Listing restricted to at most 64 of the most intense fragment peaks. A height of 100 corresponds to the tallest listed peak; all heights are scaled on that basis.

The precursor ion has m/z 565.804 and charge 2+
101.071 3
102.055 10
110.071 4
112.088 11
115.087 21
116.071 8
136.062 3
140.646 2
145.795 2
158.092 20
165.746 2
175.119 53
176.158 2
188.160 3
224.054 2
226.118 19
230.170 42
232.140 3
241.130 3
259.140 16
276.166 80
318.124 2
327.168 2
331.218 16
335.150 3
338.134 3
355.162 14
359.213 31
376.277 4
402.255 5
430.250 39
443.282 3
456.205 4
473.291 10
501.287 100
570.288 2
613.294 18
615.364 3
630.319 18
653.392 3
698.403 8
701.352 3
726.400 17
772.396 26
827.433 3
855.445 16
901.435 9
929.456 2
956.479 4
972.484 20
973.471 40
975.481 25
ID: [TMT6plex]-EAAPQETR
Certainty: high
Other possibilities: none
Modified residues: a TMT 6/10/11-plex tag on the N-terminus
Theoretical neutral mass: 1129.5930 Da
Matched intensity: 76%
Bond coverage: 6 of 7
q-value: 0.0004
Protein match: Serine/threonine-protein phosphatase 4 catalytic subunit (PPP4C, P60510)
Protein's organism: Homo sapiens
Specificity: one end was not made by the enzyme
Residues whose order the peaks leave open: P4-Q5
Fragment ions: 501.287 b3, 276.166 y2, 175.119 y1, 230.170 whole tag, 430.250 b2, 359.213 b1, 772.396 y7, 158.092 y1-NH3, 226.118 internal-PQ, 630.319 y5, 613.294 y5-NH3, 726.400 b5, 331.218 a1, 259.140 y2-NH3, 855.445 b6, 355.162 internal-PQE, 112.088 Imm-R-NH3, 473.291 a3, 102.055 Imm-E, 698.403 a5, 402.255 a2, 456.205 internal-PQET, 956.479 b7, 101.071 Imm-Q, 701.352 y6

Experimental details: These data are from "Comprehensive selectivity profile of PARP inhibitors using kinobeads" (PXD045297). Sample source (organism): Homo sapiens. Conditions of this sample: material: lysate mix of HEK293, K-562, HepG2 cells and placenta; method: kinobeads pull-down, TMT labelled. Digestion enzyme: trypsin.